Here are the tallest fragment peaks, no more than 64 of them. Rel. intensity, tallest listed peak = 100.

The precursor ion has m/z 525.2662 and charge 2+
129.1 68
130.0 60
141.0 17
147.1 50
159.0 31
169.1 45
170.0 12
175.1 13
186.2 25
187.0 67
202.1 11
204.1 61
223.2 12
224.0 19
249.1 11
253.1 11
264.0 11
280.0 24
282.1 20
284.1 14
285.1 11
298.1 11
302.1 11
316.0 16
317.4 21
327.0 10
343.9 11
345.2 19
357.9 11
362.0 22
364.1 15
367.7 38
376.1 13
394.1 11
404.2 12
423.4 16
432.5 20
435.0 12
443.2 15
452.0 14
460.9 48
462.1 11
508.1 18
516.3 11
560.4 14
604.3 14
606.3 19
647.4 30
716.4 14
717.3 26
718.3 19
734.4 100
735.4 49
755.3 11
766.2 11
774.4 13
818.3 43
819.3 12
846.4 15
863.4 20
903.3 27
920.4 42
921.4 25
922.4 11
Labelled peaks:
ion	m/z
y1 +K	147.1
y2 +G	204.1
y4 +SL	404.2
y5 +R	560.4
y6 +S	647.4
y7 +S	734.4
y7++	367.7
y8 +E	863.4
y9 +G	920.4
y9++	460.9
b2 +[+42.0106]-SG	187.0
b3 +E	316.0
b8	846.4
b9 +G	903.3
y1-H2O	129.1
y7-H2O	716.4
y7-NH3	717.3
b2-H2O	169.1
b3-H2O	298.1
a2	159.0
precursor-H2O++	516.3
y7 M+1	735.4
y9 M+1	921.4
Best candidate: [+42.0106]-SGESSRSLGK
ID confidence: 99%
Calculated mass: 1048.5149 Da; Precursor mass error: +2.8 ppm; Source protein: Glutathione S-transferase omega-1 (Gsto1, O09131); Location: 2-11; Protein's organism: Mus musculus; Measured neutral mass: 1048.518 Da; Order not shown by the fragments: S7-L8

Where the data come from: This sample is of Mus musculus origin. The experiment used Orbitrap Fusion Lumos as its mass spectrometer. Low-resolution MS/MS; allow 0.5 m/z on fragment masses.